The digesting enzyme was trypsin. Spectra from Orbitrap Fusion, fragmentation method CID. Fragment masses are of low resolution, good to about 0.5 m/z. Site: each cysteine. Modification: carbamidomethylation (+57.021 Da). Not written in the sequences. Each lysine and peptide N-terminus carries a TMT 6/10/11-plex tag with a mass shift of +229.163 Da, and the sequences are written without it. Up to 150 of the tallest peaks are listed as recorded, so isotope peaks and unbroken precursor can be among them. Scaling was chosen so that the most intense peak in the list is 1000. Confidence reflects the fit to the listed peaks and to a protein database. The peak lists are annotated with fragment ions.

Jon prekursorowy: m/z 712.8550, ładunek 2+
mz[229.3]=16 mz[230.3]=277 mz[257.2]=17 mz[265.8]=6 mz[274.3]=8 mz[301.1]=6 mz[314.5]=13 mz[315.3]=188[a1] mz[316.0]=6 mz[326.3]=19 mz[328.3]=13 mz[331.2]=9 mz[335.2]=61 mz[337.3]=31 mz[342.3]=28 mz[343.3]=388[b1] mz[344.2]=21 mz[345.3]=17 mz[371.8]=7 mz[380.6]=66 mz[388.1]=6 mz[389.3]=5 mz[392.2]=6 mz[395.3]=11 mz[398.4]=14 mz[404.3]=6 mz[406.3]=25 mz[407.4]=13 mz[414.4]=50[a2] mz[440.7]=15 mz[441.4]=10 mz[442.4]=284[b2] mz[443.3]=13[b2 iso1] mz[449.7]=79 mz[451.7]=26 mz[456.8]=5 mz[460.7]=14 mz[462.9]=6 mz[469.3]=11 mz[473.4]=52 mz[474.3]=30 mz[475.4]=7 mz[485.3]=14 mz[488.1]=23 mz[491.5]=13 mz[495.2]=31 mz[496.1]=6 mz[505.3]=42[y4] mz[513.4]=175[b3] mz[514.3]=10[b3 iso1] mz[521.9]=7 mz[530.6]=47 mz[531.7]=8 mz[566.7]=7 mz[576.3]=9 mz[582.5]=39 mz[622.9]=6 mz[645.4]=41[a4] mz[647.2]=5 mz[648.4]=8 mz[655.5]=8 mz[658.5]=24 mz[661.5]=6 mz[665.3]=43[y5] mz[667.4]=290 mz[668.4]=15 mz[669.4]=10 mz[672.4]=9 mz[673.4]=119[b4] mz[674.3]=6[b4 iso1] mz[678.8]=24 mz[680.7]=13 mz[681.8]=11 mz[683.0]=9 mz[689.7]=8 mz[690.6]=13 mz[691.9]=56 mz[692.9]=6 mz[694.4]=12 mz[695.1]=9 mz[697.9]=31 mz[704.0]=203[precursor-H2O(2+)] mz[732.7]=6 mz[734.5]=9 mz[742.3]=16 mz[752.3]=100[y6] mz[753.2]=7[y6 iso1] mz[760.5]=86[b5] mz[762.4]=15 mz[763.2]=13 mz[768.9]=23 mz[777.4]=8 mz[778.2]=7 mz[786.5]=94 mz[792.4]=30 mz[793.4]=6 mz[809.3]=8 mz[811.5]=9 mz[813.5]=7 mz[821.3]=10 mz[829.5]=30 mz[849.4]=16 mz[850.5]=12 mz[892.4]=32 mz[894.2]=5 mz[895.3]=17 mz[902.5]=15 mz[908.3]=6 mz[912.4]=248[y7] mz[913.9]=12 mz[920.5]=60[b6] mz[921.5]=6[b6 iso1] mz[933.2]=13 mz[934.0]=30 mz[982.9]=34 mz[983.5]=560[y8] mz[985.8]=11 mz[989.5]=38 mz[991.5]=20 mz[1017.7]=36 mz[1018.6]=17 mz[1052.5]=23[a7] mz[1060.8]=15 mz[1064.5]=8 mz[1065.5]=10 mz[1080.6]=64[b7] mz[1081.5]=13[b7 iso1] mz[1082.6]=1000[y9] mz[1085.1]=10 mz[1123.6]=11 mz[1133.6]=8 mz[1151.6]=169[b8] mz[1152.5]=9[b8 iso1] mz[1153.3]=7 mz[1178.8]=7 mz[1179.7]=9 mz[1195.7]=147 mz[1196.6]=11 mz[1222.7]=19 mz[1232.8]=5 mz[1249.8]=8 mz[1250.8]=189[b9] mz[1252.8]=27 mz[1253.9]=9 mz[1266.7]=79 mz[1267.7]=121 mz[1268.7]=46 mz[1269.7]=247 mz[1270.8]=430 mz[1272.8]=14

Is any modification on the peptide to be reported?
No.

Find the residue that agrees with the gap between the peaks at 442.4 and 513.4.
The gap equals 71.0 and corresponds to alanine (A), which has a residue mass of 71.0.

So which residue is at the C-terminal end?
R, arginine.

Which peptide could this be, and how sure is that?
- IVACSCCAVR - 99%

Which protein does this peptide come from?
40S ribosomal protein S12 (PAPYR_5805, A0ABQ8UL29), residues 360 to 369.

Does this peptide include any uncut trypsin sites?
The peptide contains none.

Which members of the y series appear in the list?
y4, y5, y6, y7, y8 and y9.